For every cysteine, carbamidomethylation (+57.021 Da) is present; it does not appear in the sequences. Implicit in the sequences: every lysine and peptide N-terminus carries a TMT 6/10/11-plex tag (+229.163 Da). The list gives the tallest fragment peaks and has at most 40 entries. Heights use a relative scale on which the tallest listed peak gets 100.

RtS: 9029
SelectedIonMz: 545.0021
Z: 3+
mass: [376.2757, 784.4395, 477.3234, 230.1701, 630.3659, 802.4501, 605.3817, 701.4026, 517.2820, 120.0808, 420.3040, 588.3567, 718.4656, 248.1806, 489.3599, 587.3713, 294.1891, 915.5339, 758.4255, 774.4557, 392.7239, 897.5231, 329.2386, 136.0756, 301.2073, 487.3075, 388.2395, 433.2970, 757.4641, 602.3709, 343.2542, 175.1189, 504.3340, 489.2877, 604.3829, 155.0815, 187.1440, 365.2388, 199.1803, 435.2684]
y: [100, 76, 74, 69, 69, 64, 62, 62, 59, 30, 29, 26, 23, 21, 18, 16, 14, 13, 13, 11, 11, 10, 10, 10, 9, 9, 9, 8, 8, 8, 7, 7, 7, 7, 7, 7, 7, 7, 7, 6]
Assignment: ASELATLIQTK, very high
Elemental formula: C67[13C]8H131N15[15N]2O22
Mass error: -1.2 ppm
Share of listed intensity explained: 77%
Bonds covered: 10 of 10
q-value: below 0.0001
Precursor neutral mass: 1631.984 Da
Ion assignments:
230.1701  cleaved tag
294.1891  y3-H2O 2+
301.2073  b1
376.2757  y1
388.2395  b2
477.3234  y2
489.2877  a3
517.2820  b3
587.3713  y3-H2O
588.3567  y3-NH3
602.3709  a4
605.3817  y3
630.3659  b4
701.4026  b5
718.4656  y4
774.4557  a6
784.4395  b6-H2O
802.4501  b6
897.5231  b7-H2O
915.5339  b7

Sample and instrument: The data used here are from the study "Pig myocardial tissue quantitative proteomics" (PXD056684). The sample is from Sus scrofa domesticus. The study asks how low cumulative doses of doxorubicin affect the myocardium of pigs with pre-existing left ventricular pressure overload from aortic banding. Sixteen pigs were split into control, doxorubicin, banding and banding plus doxorubicin groups, and the heart tissue was analysed by TMT10plex quantitative proteomics, with groups mixed within each multiplex run. Sample details: strain: Large White; material: myocardial tissue. Proteins were subjected to digestion with trypsin. The mass spectrometer used was Orbitrap Fusion, with HCD as the fragmentation method.